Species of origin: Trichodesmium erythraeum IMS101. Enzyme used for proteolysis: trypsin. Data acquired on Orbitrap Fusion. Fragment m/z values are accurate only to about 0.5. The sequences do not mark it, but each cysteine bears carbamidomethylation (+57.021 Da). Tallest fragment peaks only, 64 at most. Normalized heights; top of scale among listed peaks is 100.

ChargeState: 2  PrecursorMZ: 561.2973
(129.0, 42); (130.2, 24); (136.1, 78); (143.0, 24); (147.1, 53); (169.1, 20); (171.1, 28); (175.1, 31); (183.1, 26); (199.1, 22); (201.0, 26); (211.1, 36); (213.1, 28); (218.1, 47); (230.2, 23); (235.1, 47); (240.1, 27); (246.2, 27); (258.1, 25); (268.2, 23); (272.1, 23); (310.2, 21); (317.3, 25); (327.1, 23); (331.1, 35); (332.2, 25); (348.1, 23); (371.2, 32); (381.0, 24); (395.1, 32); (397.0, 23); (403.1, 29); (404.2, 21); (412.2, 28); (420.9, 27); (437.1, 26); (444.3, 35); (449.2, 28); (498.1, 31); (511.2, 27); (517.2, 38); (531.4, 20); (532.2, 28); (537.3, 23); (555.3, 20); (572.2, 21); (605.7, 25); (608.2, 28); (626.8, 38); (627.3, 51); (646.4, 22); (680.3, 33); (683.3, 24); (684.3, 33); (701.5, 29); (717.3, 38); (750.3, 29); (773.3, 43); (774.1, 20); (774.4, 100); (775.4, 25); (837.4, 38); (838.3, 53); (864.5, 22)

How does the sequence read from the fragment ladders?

At charge 2+, a precursor m/z of 561.2973 gives a neutral mass of 1120.580 Da.

For the y series, read from the C-terminus and start from water plus a proton (19.018):
y1 147.1: +128.1 = K/Q
y2 246.2: +99.1 = V
y3 317.3: +71.1 = A
y5 517.2: +199.9 = a gap that could be A + E, or L/I + S, or T + V
y6 646.4: +129.2 = E
y7 717.3: +70.9 = A
y8 774.4: +57.1 = G
Gap from the last y ion to MH+: 347.2 = an unresolved gap

b series, reading in from the N-terminus, initial value a proton (1.007):
b2 235.1: +234.1 = a gap that could be A + Y, or F + S, or H + P, or M(+15.99) + S
b3 348.1: +113.0 = L/I

These steps get as far as <gap 234.1>LGAE<gap 199.9>AV(K/Q), leaving the gaps open. Mass does not tell L from I, so L stands for either.

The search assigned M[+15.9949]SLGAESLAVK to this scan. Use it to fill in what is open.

234.1: M[+15.9949]S, 234.067 by calculation
199.9: SL, 200.116 by calculation
Total: 1120.580 Da calculated, 1120.580 Da from the precursor.

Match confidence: very strong, 99%
Fragment annotation: 147.1 (y1); 246.2 (y2); 317.3 (y3); 517.2 (y5); 646.4 (y6); 717.3 (y7); 774.4 (y8); 444.3 (y9^2); 235.1 (b2); 348.1 (b3); 129.0 (y1-H2O); 412.2 (y4-H2O); 775.4 (y8 iso1)